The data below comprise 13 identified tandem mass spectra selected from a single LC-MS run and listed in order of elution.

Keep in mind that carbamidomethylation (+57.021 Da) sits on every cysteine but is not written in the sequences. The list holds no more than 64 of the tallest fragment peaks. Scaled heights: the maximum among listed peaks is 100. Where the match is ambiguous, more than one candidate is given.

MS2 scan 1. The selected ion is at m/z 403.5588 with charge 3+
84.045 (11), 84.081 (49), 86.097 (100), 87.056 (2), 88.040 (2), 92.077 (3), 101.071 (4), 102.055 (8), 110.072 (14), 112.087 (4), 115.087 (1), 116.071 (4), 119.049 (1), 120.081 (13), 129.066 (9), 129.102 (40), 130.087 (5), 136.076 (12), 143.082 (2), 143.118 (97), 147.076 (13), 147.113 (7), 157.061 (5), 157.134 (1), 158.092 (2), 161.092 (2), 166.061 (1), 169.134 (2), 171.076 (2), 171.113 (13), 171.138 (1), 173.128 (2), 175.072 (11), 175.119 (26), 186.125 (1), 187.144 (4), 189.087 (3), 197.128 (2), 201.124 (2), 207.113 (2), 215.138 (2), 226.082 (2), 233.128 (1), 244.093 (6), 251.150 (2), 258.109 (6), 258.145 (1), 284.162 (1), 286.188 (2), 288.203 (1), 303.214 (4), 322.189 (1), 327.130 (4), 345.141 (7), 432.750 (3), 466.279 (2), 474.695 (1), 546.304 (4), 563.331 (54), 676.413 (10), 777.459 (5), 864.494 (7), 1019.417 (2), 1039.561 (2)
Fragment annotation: [(175.119, "y_1 +R"), (303.214, "y_2 +K"), (466.279, "y_3 +Y"), (563.331, "y_4 +P"), (676.413, "y_5 +L"), (777.459, "y_6 +T"), (864.494, "y_7 +S"), (432.750, "y_7²⁺"), (171.113, "b_2 +GI"), (258.145, "b_3 +S"), (158.092, "y_1-NH3"), (286.188, "y_2-NH3"), (546.304, "y_4-NH3"), (143.118, "a_2"), (147.076, "internal-SS-CO"), (157.061, "internal-SS-H2O"), (161.092, "internal-ST-CO"), (171.076, "internal-ST-H2O"), (173.128, "internal-IS-CO"), (175.072, "internal-SS"), (187.144, "internal-TL-CO"), (189.087, "internal-ST"), (197.128, "internal-TL-H2O"), (201.124, "internal-IS"), (215.138, "internal-TL"), (84.081, "imm(K-NH3)"), (86.097, "imm(L/I)"), (112.087, "imm(R-NH3)"), (136.076, "imm(Y)")]
Peptide candidates:
- GISSSTLPYKR: 0.99
Source protein: 40S ribosomal protein S15 (PF3D7_1358800, Q8IDB0)
Observed mass: 1207.655 Da

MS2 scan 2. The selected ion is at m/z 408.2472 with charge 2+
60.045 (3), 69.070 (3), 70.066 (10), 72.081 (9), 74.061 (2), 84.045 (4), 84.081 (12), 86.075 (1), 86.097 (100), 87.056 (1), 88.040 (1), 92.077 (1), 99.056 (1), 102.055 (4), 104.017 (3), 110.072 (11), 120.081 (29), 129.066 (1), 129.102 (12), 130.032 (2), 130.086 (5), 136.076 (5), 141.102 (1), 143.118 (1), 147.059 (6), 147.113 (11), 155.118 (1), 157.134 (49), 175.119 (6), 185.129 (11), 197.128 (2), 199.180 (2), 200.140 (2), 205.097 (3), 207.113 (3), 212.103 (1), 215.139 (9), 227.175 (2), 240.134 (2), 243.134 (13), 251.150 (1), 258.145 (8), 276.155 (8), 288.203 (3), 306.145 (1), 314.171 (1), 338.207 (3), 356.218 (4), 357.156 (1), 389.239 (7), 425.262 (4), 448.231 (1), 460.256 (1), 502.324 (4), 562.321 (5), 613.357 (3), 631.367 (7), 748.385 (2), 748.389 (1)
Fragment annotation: [(147.113, "y_1 +K"), (276.155, "y_2 +E"), (389.239, "y_3 +L"), (502.324, "y_4 +I"), (631.367, "y_5 +E"), (185.129, "b_2 +AL"), (314.171, "b_3 +E"), (129.102, "y_1-H2O"), (130.086, "y_1-NH3"), (258.145, "y_2-H2O"), (613.357, "y_5-H2O"), (157.134, "a_2"), (199.180, "internal-IL-CO"), (215.139, "internal-LE-CO"), (227.175, "internal-IL"), (243.134, "internal-LE"), (338.207, "internal-LEI-H2O"), (356.218, "internal-LEI"), (84.045, "imm(E-H2O)"), (84.081, "imm(K-NH3)"), (86.097, "imm(L/I)"), (102.055, "imm(E)")]
Peptide candidates:
- ALEILEK: 0.99
Observed mass: 814.480 Da

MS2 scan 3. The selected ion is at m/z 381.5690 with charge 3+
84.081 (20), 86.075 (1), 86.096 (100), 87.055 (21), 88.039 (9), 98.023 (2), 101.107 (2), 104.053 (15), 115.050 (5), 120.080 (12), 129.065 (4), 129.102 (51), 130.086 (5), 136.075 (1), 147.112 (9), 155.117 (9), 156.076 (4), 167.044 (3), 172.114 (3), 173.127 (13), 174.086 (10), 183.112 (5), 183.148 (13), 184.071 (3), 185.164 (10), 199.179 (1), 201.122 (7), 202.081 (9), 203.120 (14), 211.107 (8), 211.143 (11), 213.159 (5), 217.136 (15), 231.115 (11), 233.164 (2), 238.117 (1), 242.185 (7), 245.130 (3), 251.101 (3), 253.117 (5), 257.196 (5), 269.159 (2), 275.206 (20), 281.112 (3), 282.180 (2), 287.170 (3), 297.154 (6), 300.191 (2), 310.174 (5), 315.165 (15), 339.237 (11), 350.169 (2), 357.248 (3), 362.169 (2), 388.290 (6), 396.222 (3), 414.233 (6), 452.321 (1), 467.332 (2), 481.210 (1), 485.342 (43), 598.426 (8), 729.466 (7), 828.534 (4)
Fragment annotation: [(147.112, "y_1 +K"), (275.206, "y_2 +K"), (388.290, "y_3 +L"), (485.342, "y_4 +P"), (598.426, "y_5 +I"), (729.466, "y_6 +M"), (828.534, "y_7 +V"), (202.081, "b_2 +NS"), (315.165, "b_3 +L"), (414.233, "b_4 +V"), (129.102, "y_1-H2O"), (130.086, "y_1-NH3"), (257.196, "y_2-H2O"), (467.332, "y_4-H2O"), (184.071, "b_2-H2O"), (297.154, "b_3-H2O"), (396.222, "b_4-H2O"), (87.055, "a_1"), (174.086, "a_2"), (287.170, "a_3"), (173.127, "internal-SL-CO"), (183.112, "internal-SL-H2O"), (183.148, "internal-IP-CO"), (185.164, "internal-LV-CO"), (201.122, "internal-SL"), (203.120, "internal-VM-CO"), (211.143, "internal-IP"), (213.159, "internal-LV"), (217.136, "internal-MI-CO"), (231.115, "internal-VM"), (242.185, "internal-LK"), (245.130, "internal-MI"), (282.180, "internal-SLV-H2O"), (300.191, "internal-SLV"), (339.237, "internal-PLK"), (452.321, "internal-IPLK"), (84.081, "imm(K-NH3)"), (86.096, "imm(L/I)"), (101.107, "imm(K)"), (104.053, "imm(M)")]
Peptide candidates:
- NSLVMIPLKK: 0.99
Source protein: 60S ribosomal protein L13 (PF3D7_0814000, Q8IAX6)
Observed mass: 1141.685 Da

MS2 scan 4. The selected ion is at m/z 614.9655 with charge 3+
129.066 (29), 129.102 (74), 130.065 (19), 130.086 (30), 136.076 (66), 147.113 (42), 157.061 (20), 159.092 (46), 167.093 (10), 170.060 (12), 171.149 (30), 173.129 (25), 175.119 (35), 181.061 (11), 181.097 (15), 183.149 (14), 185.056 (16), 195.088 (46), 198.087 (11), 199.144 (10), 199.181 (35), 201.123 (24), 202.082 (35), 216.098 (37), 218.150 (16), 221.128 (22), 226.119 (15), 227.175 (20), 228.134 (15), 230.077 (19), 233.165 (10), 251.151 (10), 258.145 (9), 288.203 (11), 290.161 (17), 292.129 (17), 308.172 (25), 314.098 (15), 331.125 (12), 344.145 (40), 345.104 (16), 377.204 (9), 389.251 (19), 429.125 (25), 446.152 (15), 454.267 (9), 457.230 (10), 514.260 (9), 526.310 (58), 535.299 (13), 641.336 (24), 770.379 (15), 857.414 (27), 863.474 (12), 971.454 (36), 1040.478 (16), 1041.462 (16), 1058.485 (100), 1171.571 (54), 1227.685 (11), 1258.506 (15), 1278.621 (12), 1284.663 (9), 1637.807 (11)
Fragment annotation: [(175.119, "y_1 +R"), (288.203, "y_2 +I"), (389.251, "y_3 +T"), (526.310, "y_4 +H"), (641.336, "y_5 +D"), (770.379, "y_6 +E"), (857.414, "y_7 +S"), (971.454, "y_8 +N"), (1058.485, "y_9 +S"), (1171.571, "y_10 +L"), (1284.663, "y_11 +L"), (216.098, "b_2 +TN"), (331.125, "b_3 +D"), (446.152, "b_4 +D"), (1040.478, "y_9-H2O"), (1041.462, "y_9-NH3"), (198.087, "b_2-H2O"), (314.098, "b_3-NH3"), (429.125, "b_4-NH3"), (344.145, "internal-DDL"), (345.104, "internal-NDD"), (457.230, "internal-DDLL")]
Peptide candidates:
- TNDDLLLSNSEDHTIR: 0.99
Source protein: Coatomer alpha subunit, putative (PF3D7_0606700, C6KSR5)
Observed mass: 1841.875 Da

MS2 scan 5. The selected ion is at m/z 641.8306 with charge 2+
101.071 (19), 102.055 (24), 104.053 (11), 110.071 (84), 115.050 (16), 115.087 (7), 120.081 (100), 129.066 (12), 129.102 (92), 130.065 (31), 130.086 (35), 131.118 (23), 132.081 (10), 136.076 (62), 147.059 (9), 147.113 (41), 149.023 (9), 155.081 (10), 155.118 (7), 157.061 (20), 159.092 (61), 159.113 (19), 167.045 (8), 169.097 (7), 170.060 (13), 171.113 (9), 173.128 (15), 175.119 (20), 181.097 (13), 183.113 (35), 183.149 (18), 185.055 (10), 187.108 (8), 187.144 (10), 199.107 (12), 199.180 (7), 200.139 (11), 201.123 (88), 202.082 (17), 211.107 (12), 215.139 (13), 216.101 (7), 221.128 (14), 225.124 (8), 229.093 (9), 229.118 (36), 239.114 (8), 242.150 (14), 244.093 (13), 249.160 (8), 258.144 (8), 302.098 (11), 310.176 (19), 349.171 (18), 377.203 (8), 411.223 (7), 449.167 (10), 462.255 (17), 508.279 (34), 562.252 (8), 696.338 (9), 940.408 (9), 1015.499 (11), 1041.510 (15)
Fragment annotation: [(147.113, "y_1 +K"), (349.171, "y_3 +SD"), (462.255, "y_4 +L"), (1041.510, "y_9"), (242.150, "b_2 +IQ"), (129.102, "y_1-H2O"), (130.086, "y_1-NH3"), (411.223, "y_7-H2O²⁺"), (225.124, "b_2-NH3"), (101.071, "imm(Q)"), (136.076, "imm(Y)")]
Peptide candidates:
- IQDSYTILSDK: 0.90
Source protein: DNA-binding chaperone, putative (PF3D7_1216900, Q8I5N9)
Observed mass: 1281.647 Da

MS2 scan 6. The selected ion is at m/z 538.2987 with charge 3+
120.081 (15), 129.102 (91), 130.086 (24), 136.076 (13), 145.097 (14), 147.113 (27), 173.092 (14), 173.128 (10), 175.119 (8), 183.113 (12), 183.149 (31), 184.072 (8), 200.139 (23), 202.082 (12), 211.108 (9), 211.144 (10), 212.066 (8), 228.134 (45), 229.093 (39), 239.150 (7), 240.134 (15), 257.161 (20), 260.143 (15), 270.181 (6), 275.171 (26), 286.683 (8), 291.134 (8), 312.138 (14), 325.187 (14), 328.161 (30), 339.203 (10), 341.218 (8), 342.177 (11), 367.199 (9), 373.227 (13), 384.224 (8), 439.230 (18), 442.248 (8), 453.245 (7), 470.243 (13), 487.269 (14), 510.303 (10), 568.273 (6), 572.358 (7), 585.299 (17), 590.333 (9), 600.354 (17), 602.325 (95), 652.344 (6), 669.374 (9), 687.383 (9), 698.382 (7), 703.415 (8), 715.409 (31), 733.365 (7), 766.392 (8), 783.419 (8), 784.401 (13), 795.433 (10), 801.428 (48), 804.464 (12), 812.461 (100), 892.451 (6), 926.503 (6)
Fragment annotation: [(147.113, "y_1 +K"), (275.171, "y_2 +Q"), (602.325, "y_5 +NNV"), (715.409, "y_6 +L"), (812.461, "y_7 +P"), (926.503, "y_8 +N"), (260.143, "b_2 +MK"), (373.227, "b_3 +L"), (487.269, "b_4 +N"), (600.354, "b_5 +I"), (687.383, "b_6 +S"), (801.428, "b_7 +N"), (129.102, "y_1-H2O"), (130.086, "y_1-NH3"), (257.161, "y_2-H2O"), (585.299, "y_5-NH3"), (698.382, "y_6-NH3"), (795.433, "y_7-NH3"), (470.243, "b_4-NH3"), (669.374, "b_6-H2O"), (783.419, "b_7-H2O"), (784.401, "b_7-NH3"), (572.358, "a_5"), (183.149, "internal-PL-CO"), (184.072, "internal-SN-H2O"), (200.139, "internal-LN-CO"), (202.082, "internal-SN"), (211.144, "internal-PL"), (228.134, "internal-LN"), (229.093, "internal-NN"), (325.187, "internal-NPL"), (328.161, "internal-NNV"), (341.218, "internal-LNI"), (342.177, "internal-LNN"), (439.230, "internal-NPLN")]
Peptide candidates:
- MKLNISNPLNNVQK: 0.99
Source protein: 40S ribosomal protein S6 (PF3D7_1342000, Q8IDR9)
Observed mass: 1611.874 Da

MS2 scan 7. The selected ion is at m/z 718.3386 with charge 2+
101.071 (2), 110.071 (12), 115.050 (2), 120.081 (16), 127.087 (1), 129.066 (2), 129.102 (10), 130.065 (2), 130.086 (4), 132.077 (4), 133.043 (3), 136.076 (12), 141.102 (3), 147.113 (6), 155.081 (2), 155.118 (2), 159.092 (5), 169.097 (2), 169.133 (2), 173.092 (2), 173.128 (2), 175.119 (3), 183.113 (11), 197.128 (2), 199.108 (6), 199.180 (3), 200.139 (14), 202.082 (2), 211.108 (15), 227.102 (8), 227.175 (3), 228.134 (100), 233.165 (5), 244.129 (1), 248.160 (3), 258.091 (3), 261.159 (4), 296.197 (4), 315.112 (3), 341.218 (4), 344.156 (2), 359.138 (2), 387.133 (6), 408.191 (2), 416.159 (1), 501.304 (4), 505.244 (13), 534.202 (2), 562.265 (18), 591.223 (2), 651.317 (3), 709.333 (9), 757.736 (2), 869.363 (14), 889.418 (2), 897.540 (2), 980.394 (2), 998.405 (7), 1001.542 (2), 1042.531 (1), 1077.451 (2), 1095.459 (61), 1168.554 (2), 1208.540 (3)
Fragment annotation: [(147.113, "y_1 +K"), (248.160, "y_2 +T"), (408.191, "y_3 +C"), (505.244, "y_4 +P"), (562.265, "y_5 +G"), (709.333, "y_6 +F"), (869.363, "y_7 +C"), (998.405, "y_8 +E"), (1095.459, "y_9 +P"), (1208.540, "y_10 +I"), (228.134, "b_2 +IN"), (341.218, "b_3 +I"), (129.102, "y_1-H2O"), (130.086, "y_1-NH3"), (980.394, "y_8-H2O"), (1077.451, "y_9-H2O"), (211.108, "b_2-NH3"), (200.139, "a_2"), (127.087, "internal-GP-CO"), (155.081, "internal-GP"), (199.108, "internal-PE-CO"), (227.102, "internal-PE"), (258.091, "internal-PC"), (315.112, "internal-GPC"), (359.138, "internal-PCT"), (387.133, "internal-PEC"), (416.159, "internal-GPCT"), (534.202, "internal-PECF"), (591.223, "internal-PECFG"), (120.081, "imm(F)"), (133.043, "imm(C(cam))")]
Peptide candidates:
- INIPECFGPCTK: 0.99
Source protein: High molecular weight rhoptry protein 2 (RhopH2, C0H571)
Observed mass: 1434.663 Da

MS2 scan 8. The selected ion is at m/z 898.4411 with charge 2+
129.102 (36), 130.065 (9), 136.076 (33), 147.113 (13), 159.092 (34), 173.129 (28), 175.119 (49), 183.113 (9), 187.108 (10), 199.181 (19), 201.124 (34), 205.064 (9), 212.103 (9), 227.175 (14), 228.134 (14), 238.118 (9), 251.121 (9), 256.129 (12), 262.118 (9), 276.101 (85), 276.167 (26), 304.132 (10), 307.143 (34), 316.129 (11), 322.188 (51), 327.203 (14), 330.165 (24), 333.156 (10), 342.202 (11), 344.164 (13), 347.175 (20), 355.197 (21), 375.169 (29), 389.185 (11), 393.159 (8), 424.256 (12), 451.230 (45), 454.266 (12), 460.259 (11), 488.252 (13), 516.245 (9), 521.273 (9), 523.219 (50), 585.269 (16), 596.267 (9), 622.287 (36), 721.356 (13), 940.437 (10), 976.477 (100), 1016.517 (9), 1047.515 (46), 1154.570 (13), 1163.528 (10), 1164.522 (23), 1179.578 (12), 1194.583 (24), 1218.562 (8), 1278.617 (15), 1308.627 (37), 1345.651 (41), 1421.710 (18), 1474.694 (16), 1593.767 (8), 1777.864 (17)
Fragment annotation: [(147.113, "y_1 +K"), (307.143, "y_2 +C"), (523.219, "y_4 +SE"), (622.287, "y_5 +V"), (721.356, "y_6 +V"), (976.477, "y_9 +PSA"), (1047.515, "y_10 +A"), (1194.583, "y_11 +F"), (1308.627, "y_12 +N"), (1421.710, "y_13 +L"), (276.101, "b_3 +AGM[+15.9949]"), (375.169, "b_4 +V"), (488.252, "b_5 +L"), (129.102, "y_1-H2O"), (212.103, "b_3-CH4SO"), (424.256, "b_5-CH4SO"), (585.269, "b_6-NH3"), (347.175, "a_4"), (460.259, "a_5"), (238.118, "internal-APS-H2O"), (256.129, "internal-APS"), (304.132, "internal-GM[+15.9949]V"), (327.203, "internal-VLN"), (333.156, "internal-NFA"), (355.197, "internal-PSAV"), (454.266, "internal-PSAVV")]
Peptide candidates:
- AGM[+15.9949]VLNFAPSAVVSECK: 0.99
Source protein: Elongation factor 1-alpha (PF3D7_1357000, Q8I0P6)
Observed mass: 1794.868 Da

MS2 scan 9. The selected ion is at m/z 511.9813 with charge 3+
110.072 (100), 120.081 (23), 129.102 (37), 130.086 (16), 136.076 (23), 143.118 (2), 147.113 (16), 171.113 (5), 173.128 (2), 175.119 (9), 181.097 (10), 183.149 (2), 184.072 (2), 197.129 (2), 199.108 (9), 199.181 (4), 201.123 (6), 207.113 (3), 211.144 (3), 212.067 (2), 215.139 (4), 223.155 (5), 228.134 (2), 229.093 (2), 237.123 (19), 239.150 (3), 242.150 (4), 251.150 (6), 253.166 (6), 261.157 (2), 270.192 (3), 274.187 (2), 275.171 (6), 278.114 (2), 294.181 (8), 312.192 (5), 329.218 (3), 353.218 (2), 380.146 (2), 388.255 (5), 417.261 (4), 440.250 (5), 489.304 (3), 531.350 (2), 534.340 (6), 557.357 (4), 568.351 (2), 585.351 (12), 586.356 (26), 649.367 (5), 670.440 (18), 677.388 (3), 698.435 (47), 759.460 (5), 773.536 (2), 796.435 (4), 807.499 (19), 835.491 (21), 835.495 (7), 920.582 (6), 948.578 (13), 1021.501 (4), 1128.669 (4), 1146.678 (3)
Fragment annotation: [(147.113, "y_1 +K"), (275.171, "y_2 +Q"), (388.255, "y_3 +L"), (489.304, "y_4 +T"), (586.356, "y_5 +P"), (270.192, "b_2 +LR"), (417.261, "b_3 +F"), (585.351, "b_5 +PA"), (698.435, "b_6 +L"), (835.495, "b_7 +H"), (948.578, "b_8 +L"), (1146.678, "b_10 +PT"), (129.102, "y_1-H2O"), (130.086, "y_1-NH3"), (568.351, "y_5-H2O"), (253.166, "b_2-NH3"), (1128.669, "b_10-H2O"), (557.357, "a_5"), (670.440, "a_6"), (807.499, "a_7"), (920.582, "a_8"), (171.113, "internal-PT-CO"), (181.097, "internal-PT-H2O"), (183.149, "internal-LP-CO"), (197.129, "internal-TL-H2O"), (199.108, "internal-PT"), (211.144, "internal-LP"), (215.139, "internal-TL"), (223.155, "internal-LH-CO"), (242.150, "internal-LQ"), (251.150, "internal-LH"), (294.181, "internal-LPT-H2O"), (312.192, "internal-LPT"), (440.250, "internal-PTLQ"), (110.072, "imm(H)"), (120.081, "imm(F)")]
Peptide candidates:
- LRFPALHLPTLQK: 0.99
Source protein: 60S ribosomal protein L18a (PF3D7_1341200, Q8IDS6)
Observed mass: 1532.922 Da

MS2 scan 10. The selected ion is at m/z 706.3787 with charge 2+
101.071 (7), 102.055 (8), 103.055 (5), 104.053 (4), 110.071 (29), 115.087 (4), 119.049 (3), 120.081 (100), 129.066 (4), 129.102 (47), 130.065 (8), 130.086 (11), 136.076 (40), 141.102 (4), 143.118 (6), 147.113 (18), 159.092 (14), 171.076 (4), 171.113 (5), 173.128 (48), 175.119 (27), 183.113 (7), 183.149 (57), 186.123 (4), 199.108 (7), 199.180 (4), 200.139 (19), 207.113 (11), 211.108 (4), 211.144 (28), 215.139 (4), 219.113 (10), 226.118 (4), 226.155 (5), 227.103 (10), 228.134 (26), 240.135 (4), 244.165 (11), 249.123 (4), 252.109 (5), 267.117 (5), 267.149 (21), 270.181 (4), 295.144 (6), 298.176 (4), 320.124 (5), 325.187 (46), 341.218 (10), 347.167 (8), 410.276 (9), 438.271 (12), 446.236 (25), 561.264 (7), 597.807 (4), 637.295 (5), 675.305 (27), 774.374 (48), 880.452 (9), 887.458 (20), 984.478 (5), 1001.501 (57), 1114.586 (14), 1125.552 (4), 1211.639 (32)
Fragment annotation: [(175.119, "y_1 +R"), (347.167, "y_3 +GD"), (446.236, "y_4 +V"), (561.264, "y_5 +D"), (675.305, "y_6 +N"), (774.374, "y_7 +V"), (887.458, "y_8 +I"), (1001.501, "y_9 +N"), (1114.586, "y_10 +L"), (1211.639, "y_11 +P"), (298.176, "b_3 +SIP"), (984.478, "y_9-NH3"), (597.807, "y_11-NH3²⁺"), (183.113, "b_2-H2O"), (173.128, "a_2"), (270.181, "a_3"), (325.187, "internal-PLN"), (341.218, "internal-LNI"), (438.271, "internal-IPLN")]
Peptide candidates:
- SIPLNIVNDVGDR: 0.99
Source protein: CLP1 P-loop domain-containing protein, putative (PF3D7_0303100, O77314)
Observed mass: 1410.743 Da

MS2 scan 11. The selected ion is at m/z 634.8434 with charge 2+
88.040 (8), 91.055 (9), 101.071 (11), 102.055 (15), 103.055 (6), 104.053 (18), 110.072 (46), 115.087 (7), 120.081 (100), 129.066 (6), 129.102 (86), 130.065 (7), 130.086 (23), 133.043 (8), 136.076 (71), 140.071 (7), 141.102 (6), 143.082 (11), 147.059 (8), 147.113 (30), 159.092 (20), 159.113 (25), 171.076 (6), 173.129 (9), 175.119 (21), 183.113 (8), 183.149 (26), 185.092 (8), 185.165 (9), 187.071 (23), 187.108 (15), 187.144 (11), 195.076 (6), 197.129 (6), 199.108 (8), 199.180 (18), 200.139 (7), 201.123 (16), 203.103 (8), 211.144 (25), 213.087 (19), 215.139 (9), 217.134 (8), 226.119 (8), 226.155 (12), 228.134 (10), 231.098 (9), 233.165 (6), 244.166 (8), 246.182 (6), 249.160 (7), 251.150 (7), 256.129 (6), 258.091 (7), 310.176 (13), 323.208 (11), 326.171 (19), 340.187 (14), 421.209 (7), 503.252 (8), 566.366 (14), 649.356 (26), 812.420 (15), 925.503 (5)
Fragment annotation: [(147.113, "y_1 +K"), (310.176, "y_2 +Y"), (649.356, "y_5 +PLE"), (812.420, "y_6 +Y"), (925.503, "y_7 +L"), (231.098, "b_2 +ET"), (129.102, "y_1-H2O"), (130.086, "y_1-NH3"), (421.209, "y_3-H2O"), (213.087, "b_2-H2O"), (326.171, "b_3-H2O"), (102.055, "a_1"), (203.103, "a_2"), (340.187, "internal-PLE"), (503.252, "internal-YPLE"), (136.076, "imm(Y)")]
Peptide candidates:
- ETILYPLEYK: 0.99
Source protein: Putative cell division cycle ATPase (PF07_0047, P46468)
Observed mass: 1267.672 Da

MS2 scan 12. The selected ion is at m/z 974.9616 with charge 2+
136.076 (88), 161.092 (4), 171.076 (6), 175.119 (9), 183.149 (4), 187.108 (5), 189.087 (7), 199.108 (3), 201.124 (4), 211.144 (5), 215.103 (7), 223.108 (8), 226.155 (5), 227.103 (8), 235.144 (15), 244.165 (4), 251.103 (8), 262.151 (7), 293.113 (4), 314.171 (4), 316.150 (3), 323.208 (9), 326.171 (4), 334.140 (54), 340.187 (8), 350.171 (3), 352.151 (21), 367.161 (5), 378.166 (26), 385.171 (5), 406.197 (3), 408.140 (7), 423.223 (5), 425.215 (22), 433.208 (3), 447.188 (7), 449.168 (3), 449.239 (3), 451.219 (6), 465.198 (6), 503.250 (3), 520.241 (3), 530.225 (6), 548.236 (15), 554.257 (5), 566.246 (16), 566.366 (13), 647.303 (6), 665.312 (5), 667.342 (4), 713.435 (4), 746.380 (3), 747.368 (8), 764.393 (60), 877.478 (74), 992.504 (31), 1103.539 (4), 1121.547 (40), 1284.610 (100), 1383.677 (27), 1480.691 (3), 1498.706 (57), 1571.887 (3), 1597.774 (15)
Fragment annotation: [(175.119, "y_1 +R"), (262.151, "y_2 +S"), (425.215, "y_3 +Y"), (554.257, "y_4 +E"), (667.342, "y_5 +L"), (764.393, "y_6 +P"), (877.478, "y_7 +L"), (992.504, "y_8 +D"), (1121.547, "y_9 +E"), (1284.610, "y_10 +Y"), (1383.677, "y_11 +V"), (1498.706, "y_12 +D"), (1597.774, "y_13 +V"), (189.087, "b_2 +TS"), (352.151, "b_3 +Y"), (451.219, "b_4 +V"), (566.246, "b_5 +D"), (665.312, "b_6 +V"), (746.380, "y_6-H2O"), (747.368, "y_6-NH3"), (1103.539, "y_9-H2O"), (1480.691, "y_12-H2O"), (171.076, "b_2-H2O"), (334.140, "b_3-H2O"), (433.208, "b_4-H2O"), (548.236, "b_5-H2O"), (647.303, "b_6-H2O"), (161.092, "a_2"), (423.223, "a_4"), (183.149, "internal-LP-CO"), (187.108, "internal-VD-CO"), (211.144, "internal-LP"), (215.103, "internal-VD"), (223.108, "internal-SY-CO"), (251.103, "internal-SY"), (293.113, "internal-YE"), (314.171, "internal-VDV"), (326.171, "internal-DLP"), (340.187, "internal-PLE"), (350.171, "internal-SYV"), (378.166, "internal-YVD"), (406.197, "internal-LEY"), (408.140, "internal-YED"), (465.198, "internal-SYVD"), (503.250, "internal-PLEY"), (136.076, "imm(Y)")]
Peptide candidates:
- TSYVDVYEDLPLEYSR: 0.99
Source protein: Ribosome biogenesis protein TSR1, putative (PF3D7_1451900, Q8IKV7)
Observed mass: 1947.909 Da

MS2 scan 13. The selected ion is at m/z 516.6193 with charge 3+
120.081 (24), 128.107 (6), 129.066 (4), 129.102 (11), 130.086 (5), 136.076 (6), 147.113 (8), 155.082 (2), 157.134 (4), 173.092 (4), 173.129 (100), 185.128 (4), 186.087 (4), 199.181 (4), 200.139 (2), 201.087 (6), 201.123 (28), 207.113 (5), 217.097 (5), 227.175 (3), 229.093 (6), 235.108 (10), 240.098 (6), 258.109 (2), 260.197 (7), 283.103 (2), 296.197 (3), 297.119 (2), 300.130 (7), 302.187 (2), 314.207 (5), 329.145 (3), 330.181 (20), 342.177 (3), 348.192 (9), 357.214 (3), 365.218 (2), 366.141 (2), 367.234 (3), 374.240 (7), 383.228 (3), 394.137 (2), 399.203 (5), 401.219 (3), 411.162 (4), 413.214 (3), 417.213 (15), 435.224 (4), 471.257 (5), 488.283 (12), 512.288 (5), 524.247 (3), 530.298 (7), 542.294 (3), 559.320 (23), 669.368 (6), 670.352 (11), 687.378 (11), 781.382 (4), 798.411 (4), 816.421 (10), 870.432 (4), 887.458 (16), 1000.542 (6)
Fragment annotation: [(147.113, "y_1 +K"), (260.197, "y_2 +L"), (374.240, "y_3 +N"), (488.283, "y_4 +N"), (559.320, "y_5 +A"), (687.378, "y_6 +Q"), (816.421, "y_7 +E"), (887.458, "y_8 +A"), (1000.542, "y_9 +L"), (201.123, "b_2 +SI"), (348.192, "b_3 +F"), (435.224, "b_4 +S"), (129.102, "y_1-H2O"), (130.086, "y_1-NH3"), (357.214, "y_3-NH3"), (471.257, "y_4-NH3"), (542.294, "y_5-NH3"), (670.352, "y_6-NH3"), (798.411, "y_7-H2O"), (870.432, "y_8-NH3"), (330.181, "b_3-H2O"), (417.213, "b_4-H2O"), (530.298, "b_5-H2O"), (173.129, "a_2"), (157.134, "internal-LA-CO"), (173.092, "internal-AE-CO"), (185.128, "internal-LA"), (186.087, "internal-AN"), (199.181, "internal-IL-CO"), (201.087, "internal-AE"), (207.113, "internal-FS-CO"), (217.097, "internal-FS-H2O"), (227.175, "internal-IL"), (229.093, "internal-NN"), (235.108, "internal-FS"), (240.098, "internal-EQ-H2O"), (258.109, "internal-EQ"), (296.197, "internal-SIL-H2O"), (300.130, "internal-ANN"), (314.207, "internal-SIL"), (329.145, "internal-AEQ"), (342.177, "internal-NNL"), (413.214, "internal-ANNL"), (120.081, "imm(F)")]
Peptide candidates:
- SIFSILAEQANNLK: 0.99
Source protein: Mediator of RNA polymerase II transcription subunit 17, putative (PF3D7_0520200, Q8I3Q8)
Observed mass: 1546.836 Da

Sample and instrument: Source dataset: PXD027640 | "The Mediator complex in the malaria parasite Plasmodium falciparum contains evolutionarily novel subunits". Sample: Plasmodium falciparum 3D7. The study asks whether Plasmodium falciparum has a Mediator complex. It identifies interaction partners of the conserved Mediator subunit PfMed31 by co-immunoprecipitation of HA-tagged PfMed31 from parasites, followed by mass spectrometry. Only one pull-down run is deposited. Co-immunoprecipitation of HA-tagged PfMed31 from P. falciparum 3D7 parasites; bound proteins analysed by LC-MS/MS on a Q Exactive. Conditions of this sample: strain: 3D7; genotype: PfMed31 HA-tagged; treatment: bait: PfMed31-HA. The digestion used trypsin. These spectra were measured on Q Exactive.